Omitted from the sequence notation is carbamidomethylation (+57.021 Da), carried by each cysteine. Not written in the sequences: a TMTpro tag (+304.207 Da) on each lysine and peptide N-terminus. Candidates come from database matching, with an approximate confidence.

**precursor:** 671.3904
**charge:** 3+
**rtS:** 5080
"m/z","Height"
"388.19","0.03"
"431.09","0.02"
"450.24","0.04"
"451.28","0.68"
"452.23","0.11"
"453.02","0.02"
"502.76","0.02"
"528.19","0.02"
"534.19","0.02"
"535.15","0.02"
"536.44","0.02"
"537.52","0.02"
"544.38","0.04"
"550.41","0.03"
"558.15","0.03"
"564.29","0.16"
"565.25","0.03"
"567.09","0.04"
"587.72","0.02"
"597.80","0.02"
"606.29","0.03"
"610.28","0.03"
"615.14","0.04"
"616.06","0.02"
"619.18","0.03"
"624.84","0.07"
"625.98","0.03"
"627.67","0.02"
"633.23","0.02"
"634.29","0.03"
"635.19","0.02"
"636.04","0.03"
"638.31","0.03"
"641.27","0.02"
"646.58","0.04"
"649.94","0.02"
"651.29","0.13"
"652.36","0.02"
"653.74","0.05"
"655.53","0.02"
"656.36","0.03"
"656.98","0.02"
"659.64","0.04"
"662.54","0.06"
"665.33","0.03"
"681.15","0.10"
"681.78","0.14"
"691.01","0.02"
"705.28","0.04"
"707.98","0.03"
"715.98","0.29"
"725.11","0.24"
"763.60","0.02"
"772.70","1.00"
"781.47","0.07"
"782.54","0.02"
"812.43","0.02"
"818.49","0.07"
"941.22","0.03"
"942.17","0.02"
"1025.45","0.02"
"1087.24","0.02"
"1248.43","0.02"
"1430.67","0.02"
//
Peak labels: y1 = 451.28, y1 isotope = 452.23, b7^2 = 502.76, b2 = 535.15, y2 = 564.29, y2 isotope = 565.25, a3 = 606.29, b9^2 = 624.84, y3-18 = 633.23, y3 = 651.29, y3 isotope = 652.36, b10^2 = 681.78, b4 = 705.28, b11-18^2 = 715.98, b11^2 = 725.11, b12-18^2 = 772.70, b12^2 = 781.47, b5 = 818.49
Likeliest peptide: VMVALGEEDLSIK
Assignment confidence: secure, 99%
Modifications: only the fixed ones
Formula: C77[13C]14H156N16[15N]4O27S
Monoisotopic mass: 2011.1521 Da
Bonds covered: 8 of 12
Protein: [Pyruvate dehydrogenase (acetyl-transferring)] kinase isozyme 2, mitochondrial (PDK2, Q15119)
Residues: 275-287
Measured neutral mass: 2011.149 Da
Stretches of unproven order: V1-M2, V3-A4, G6-E7, E8-D9

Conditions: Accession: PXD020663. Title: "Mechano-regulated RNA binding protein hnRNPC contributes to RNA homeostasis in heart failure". Taxonomy: Homo sapiens. Proteolysis was carried out with trypsin. Instrument used: Orbitrap Fusion Lumos. Fragmentation used: CID. Fragments were measured at unit resolution, so match them within 0.5 m/z.